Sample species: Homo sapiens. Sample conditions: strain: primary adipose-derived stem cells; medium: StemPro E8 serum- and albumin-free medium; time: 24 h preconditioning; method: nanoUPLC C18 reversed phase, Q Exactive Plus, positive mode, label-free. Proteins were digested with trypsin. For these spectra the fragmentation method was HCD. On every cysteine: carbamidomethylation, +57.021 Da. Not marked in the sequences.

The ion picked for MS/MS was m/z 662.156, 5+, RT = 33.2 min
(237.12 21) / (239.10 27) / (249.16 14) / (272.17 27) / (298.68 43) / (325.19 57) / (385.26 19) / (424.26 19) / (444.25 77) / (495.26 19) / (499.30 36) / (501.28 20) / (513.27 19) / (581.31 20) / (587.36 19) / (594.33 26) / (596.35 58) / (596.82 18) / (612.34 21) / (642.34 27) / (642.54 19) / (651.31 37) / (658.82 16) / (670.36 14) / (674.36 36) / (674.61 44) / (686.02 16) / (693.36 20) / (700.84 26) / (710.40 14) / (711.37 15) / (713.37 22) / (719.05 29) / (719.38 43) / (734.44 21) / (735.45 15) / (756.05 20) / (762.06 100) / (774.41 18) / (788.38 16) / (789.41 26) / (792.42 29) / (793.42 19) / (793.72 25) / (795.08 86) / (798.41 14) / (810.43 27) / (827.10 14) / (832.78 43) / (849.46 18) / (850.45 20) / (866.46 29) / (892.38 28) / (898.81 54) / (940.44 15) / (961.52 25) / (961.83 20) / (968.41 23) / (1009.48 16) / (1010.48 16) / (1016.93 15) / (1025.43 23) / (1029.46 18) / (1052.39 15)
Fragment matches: 444.25 (y4) | 581.31 (y5) | 1029.46 (y8) | 651.31 (y11 2+) | 700.84 (y12 2+) | 686.02 (y18 3+) | 719.05 (y19 3+) | 762.06 (y20 3+) | 795.08 (y21 3+) | 832.78 (y22 3+) | 898.81 (y24 3+) | 325.19 (b3) | 424.26 (b4) | 612.34 (b6) | 810.43 (b8) | 866.46 (b24 3+) | 594.33 (b6-H2O) | 792.42 (b8-H2O) | 513.27 (internal PQVST) | 719.38 (y19 3+ isotope)
Potential peptides:
#1 VPQVSTPTLVEVSRNLGKVGSKCCKHPEAK as its M+1 isotope [probable, 90%]
Mods: only the fixed ones | Cleavages seen: 14 of 29 | From protein: Albumin (ALB, P02768) | Neutral mass: 3305.744 Da (M+1 peak) | Order not fixed by the main ion series: V1-Q3, S5-T6, P7-T8, S13-K18, G20-K22, P27-K30